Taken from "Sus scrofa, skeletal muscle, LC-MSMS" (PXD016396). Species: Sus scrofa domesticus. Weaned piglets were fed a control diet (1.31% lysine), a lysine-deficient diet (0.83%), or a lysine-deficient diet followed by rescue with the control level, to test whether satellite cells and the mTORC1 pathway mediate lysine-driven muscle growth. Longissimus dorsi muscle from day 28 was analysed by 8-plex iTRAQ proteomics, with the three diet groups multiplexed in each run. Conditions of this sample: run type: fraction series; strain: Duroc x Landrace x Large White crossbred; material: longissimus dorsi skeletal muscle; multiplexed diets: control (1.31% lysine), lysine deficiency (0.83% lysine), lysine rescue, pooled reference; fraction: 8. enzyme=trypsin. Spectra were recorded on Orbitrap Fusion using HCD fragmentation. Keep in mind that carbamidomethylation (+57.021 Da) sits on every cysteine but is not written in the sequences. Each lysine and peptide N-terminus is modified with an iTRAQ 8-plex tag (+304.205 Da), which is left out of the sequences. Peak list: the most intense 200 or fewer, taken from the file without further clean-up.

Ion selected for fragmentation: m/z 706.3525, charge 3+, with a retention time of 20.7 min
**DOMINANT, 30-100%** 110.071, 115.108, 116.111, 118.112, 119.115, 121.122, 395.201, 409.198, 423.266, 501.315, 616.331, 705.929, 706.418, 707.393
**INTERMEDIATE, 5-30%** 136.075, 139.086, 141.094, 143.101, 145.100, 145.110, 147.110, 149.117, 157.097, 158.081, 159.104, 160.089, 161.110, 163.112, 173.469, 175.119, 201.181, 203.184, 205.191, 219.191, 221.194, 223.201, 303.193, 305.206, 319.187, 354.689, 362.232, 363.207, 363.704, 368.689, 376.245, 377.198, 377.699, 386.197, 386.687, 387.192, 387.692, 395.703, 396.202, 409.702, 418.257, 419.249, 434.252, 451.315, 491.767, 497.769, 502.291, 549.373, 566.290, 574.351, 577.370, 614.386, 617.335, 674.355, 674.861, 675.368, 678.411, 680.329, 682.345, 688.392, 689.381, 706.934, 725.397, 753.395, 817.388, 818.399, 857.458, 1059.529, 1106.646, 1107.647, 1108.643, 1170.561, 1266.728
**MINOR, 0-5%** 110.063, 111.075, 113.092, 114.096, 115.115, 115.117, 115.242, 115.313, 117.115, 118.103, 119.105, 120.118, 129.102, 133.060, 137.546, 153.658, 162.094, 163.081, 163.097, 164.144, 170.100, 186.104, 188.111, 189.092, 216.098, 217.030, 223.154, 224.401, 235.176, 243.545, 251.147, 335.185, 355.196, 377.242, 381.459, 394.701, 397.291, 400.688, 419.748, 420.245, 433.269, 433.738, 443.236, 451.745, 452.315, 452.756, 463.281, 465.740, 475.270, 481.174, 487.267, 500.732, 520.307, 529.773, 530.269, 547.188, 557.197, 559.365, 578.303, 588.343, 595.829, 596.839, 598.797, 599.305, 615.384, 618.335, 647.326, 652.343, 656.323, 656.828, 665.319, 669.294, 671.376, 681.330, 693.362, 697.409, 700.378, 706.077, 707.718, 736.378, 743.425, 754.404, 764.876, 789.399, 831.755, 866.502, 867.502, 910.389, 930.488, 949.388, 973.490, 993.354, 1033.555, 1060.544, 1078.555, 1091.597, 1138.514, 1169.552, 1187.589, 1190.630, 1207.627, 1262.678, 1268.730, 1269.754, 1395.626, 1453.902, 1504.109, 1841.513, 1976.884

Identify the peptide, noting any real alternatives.
NM(+15.99)NHIQSDNEYK
Certainty: 99%
Alternatives: none found

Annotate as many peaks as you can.
115.108: reporter ion
119.115: reporter ion
121.122: reporter ion
116.111: reporter ion
118.112: reporter ion
110.071: immonium H
616.331: b3-CH4SO
409.198: b4++
451.315: y1
680.329: b3
753.395: b4-CH4SO
817.388: b4
419.249: b1
363.207: y3-H2O++
614.386: y2
409.702: b4++ 13C
1059.529: y6
857.458: y4
363.704: y3-NH3++
818.399: b4 13C
617.335: b3-CH4SO 13C
566.290: b2
502.291: b2-CH4SO
1170.561: y7-NH3
136.075: immonium Y
615.384: y2 13C
754.404: b4-CH4SO 13C
120.118: reporter ion
681.330: b3 13C
465.740: b5++
1187.589: y7
119.105: reporter ion
1169.552: y7-H2O
117.115: reporter ion
530.269: y6++
930.488: b5
743.425: y3
789.399: a4
118.103: reporter ion
529.773: b6++
652.343: a3
400.688: b4-NH3++
452.315: y1 13C
618.335: b3-CH4SO 13C2
115.117: reporter ion
111.075: immonium H 13C
115.115: reporter ion

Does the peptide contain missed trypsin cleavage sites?
No missed sites.